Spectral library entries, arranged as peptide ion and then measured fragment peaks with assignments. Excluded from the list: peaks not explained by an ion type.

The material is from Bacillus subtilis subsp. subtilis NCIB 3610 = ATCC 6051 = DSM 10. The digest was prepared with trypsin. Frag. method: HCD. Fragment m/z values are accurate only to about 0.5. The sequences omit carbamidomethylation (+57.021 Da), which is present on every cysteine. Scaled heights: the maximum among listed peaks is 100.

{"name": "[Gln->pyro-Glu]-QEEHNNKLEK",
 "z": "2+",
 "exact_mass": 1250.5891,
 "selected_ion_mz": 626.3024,
 "mz": [276.00, 353.06, 441.85, 479.09, 617.45, 745.38, 976.44, 1105.47],
 "intensity": [25, 14, 30, 24, 100, 18, 19, 21],
 "assignment": ["y2+", "b3-NH3+", "y7++", "a4+", "precursor-H2O++", "y6+", "b8+", "b9+"]}
Certainty: probable, 90%

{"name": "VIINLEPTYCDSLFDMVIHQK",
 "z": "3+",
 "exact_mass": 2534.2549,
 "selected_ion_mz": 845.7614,
 "mz": [213.16, 258.13, 326.22, 412.17, 440.25, 525.23, 553.33, 682.38, 755.34, 828.50, 870.37, 999.53, 1017.43, 1018.44],
 "intensity": [100, 33, 44, 78, 32, 40, 18, 19, 29, 40, 26, 18, 68, 25],
 "assignment": ["b2+", "y2-NH3+", "b3+", "y3+", "b4+", "y4+", "b5+", "b6+", "y6+", "y13++", "y7+", "y8-H2O+", "y8+", "y8+ isotope"]}
Certainty: confident, 99%

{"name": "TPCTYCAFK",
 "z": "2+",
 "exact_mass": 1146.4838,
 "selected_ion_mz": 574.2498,
 "mz": [276.18, 294.13, 341.09, 359.12, 365.17, 395.21, 442.16, 460.14, 475.40, 523.92, 525.24, 526.31, 565.27, 688.21, 689.15, 789.33, 790.42, 949.34, 950.37, 1046.47],
 "intensity": [6, 15, 9, 11, 15, 8, 6, 5, 16, 100, 20, 5, 13, 20, 7, 35, 8, 57, 15, 7],
 "assignment": ["y2-H2O+", "y2+", "b3-H2O+", "b3+", "y3+", "y6++", "b4-H2O+", "b4+", "y7++", "y8++", "y4+", "y4+ isotope", "precursor-H2O++", "y5+", "y5+ isotope", "y6+", "y6+ isotope", "y7+", "y7+ isotope", "y8+"]}
Certainty: confident, 99%